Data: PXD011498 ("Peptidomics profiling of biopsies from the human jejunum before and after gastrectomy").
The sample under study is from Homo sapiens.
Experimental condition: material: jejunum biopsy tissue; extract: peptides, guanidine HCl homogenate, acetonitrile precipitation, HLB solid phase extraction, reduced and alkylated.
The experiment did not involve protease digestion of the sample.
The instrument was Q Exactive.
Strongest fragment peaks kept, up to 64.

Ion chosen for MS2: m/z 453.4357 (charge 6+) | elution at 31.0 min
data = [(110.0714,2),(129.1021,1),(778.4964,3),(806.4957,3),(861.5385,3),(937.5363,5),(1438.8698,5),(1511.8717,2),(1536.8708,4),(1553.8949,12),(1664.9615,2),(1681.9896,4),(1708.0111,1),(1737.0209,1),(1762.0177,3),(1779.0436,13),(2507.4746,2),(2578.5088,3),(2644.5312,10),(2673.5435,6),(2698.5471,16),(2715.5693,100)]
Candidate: HAKRVTIMPKDIQLARRIRGERA - 0.90
Mods: none; Elemental formula: C116H207N43O30S; Monoisotopic mass: 2714.5715 Da; Error: -0.3 ppm; Matched intensity: 79%; Residues whose order the peaks leave open: K3-I7, I12-A23
Peak identities:
1438.87,y12
1553.89,y13
1681.99,y14
1779.04,y15
2507.47,y21
2578.51,y22
806.50,b7
937.54,b8
1536.87,y13-NH3
1664.96,y14-NH3
1762.02,y15-NH3
2715.57,parent
110.07,immonium H